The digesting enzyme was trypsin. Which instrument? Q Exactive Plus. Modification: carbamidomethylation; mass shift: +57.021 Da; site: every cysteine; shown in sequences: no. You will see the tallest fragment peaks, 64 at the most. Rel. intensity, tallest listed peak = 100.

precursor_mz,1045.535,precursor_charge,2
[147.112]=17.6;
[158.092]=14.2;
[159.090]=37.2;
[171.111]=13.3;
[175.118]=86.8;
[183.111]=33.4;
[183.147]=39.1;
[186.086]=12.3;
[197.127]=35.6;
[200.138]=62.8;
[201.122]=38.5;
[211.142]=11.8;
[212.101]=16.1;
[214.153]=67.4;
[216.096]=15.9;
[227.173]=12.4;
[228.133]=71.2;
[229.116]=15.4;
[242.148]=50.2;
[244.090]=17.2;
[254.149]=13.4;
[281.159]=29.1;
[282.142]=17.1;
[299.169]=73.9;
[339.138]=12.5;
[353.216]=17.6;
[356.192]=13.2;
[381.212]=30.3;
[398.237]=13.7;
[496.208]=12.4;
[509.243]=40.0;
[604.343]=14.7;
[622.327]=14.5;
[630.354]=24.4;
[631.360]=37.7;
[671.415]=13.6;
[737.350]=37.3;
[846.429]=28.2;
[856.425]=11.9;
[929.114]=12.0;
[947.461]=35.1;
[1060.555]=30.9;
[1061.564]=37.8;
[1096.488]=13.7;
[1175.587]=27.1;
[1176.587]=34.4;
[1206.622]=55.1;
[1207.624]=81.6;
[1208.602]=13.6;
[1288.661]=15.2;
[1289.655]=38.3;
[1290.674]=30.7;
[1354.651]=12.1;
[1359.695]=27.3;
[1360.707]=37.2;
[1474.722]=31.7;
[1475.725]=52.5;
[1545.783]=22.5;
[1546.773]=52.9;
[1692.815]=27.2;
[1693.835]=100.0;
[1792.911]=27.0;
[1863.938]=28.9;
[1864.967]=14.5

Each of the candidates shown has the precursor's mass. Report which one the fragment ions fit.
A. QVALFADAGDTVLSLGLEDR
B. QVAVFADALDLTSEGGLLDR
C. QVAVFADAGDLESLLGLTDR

Answer: B
Count of matched b and y ions: 4 for A, 14 for B and 9 for C.

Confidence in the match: fairly high
Annotated peaks:
y1-NH3	158.092
y1	175.118
a2	200.138
b2	228.133
int(EGG)	244.090
b3-H2O	281.159
b3-NH3	282.142
b3	299.169
b4-NH3	381.212
b4	398.237
y6	630.354
y8	846.429
y9	947.461
y10	1060.555
y10 isotope	1061.564
y11	1175.587
y11 isotope	1176.587
y12	1288.661
y13	1359.695
y13 isotope	1360.707
y14	1474.722
y14 isotope	1475.725
y15	1545.783
y16	1692.815